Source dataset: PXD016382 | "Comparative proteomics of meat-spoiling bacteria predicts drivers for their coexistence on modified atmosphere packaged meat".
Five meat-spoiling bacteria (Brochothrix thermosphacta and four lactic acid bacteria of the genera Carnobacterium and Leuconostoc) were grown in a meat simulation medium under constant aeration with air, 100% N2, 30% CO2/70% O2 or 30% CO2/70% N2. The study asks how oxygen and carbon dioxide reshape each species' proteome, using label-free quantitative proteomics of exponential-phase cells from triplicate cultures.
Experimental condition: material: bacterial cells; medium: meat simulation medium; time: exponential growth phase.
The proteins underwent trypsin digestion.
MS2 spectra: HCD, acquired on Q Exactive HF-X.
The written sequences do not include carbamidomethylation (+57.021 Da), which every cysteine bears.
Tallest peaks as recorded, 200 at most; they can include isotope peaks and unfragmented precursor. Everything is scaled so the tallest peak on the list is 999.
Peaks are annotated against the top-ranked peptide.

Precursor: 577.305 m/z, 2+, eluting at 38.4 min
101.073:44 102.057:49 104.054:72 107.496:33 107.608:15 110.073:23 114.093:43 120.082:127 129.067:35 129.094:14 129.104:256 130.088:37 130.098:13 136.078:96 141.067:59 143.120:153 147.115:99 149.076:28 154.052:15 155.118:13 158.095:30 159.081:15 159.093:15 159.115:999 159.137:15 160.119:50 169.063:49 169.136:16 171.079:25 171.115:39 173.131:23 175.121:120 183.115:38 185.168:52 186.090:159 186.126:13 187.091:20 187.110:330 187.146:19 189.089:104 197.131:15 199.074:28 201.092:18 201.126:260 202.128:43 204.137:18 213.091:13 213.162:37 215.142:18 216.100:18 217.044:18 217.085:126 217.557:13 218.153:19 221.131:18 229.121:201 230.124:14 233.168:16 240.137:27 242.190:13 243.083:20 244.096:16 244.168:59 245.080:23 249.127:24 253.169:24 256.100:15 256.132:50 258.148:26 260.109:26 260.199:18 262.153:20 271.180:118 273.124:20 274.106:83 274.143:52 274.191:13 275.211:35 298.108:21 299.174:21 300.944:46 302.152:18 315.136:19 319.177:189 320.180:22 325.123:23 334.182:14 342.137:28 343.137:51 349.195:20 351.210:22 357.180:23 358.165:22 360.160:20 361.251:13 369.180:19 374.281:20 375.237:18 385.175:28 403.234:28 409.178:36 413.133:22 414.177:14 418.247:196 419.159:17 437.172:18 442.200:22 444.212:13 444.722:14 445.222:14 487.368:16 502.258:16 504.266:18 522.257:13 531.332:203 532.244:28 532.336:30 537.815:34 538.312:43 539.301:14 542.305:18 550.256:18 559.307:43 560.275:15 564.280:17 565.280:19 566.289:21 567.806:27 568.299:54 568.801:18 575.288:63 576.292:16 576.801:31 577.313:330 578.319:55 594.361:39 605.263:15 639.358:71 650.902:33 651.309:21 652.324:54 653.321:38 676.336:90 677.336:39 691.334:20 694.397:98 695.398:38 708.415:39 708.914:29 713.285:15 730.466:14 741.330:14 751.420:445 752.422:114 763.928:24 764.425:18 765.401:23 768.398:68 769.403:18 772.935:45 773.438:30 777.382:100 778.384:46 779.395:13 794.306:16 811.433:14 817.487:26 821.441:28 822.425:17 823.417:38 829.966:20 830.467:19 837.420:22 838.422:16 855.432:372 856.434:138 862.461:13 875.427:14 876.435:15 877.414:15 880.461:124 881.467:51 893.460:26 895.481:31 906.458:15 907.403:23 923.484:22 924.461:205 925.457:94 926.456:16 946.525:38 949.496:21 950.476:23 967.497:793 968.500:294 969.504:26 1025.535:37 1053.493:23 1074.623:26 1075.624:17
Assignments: [(175.121, "y1 +R"), (262.153, "y2 +S"), (319.177, "y3 +G"), (418.247, "y4 +V"), (531.332, "y5 +L"), (694.397, "y6 +Y"), (751.420, "y7 +G"), (880.461, "y8 +E"), (967.497, "y9 +S"), (187.110, "b2 +SV"), (274.143, "b3 +S"), (158.095, "y1-NH3"), (302.152, "y3-NH3"), (862.461, "y8-H2O"), (950.476, "y9-NH3"), (256.132, "b3-H2O"), (385.175, "b4-H2O"), (442.200, "b5-H2O"), (605.263, "b6-H2O"), (159.115, "a2"), (568.299, "p-H2O 2+"), (185.168, "internal LV-CO"), (189.089, "internal SE-CO"), (199.074, "internal SE-H2O"), (213.162, "internal LV"), (217.085, "internal SE"), (274.106, "internal SEG"), (334.182, "internal GYL"), (437.172, "internal SEGY"), (102.057, "immonium E"), (136.078, "immonium Y"), (160.119, "a2 isotope"), (320.180, "y3 isotope"), (532.336, "y5 isotope"), (568.801, "p-H2O 2+ isotope"), (695.398, "y6 isotope"), (752.422, "y7 isotope"), (881.467, "y8 isotope"), (968.500, "y9 isotope"), (969.504, "y9 2nd isotope")]
Matches:
1) SVSEGYLVGSR | 99%
Matched intensity: 44%
Bond coverage: 9 of 10
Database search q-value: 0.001
Protein match: DNA polymerase III PolC-type (polC, A0AAW9JNV0)
Protein positions: 885-895
Residues the ladder does not order: S1-V2
Probable co-eluting peptide: VEFTTGDVER/2 at m/z 576.79, with b2 229.121, y3 403.234, y5 575.288, y6 676.336, y7 777.382, y8 924.461, y9 1053.493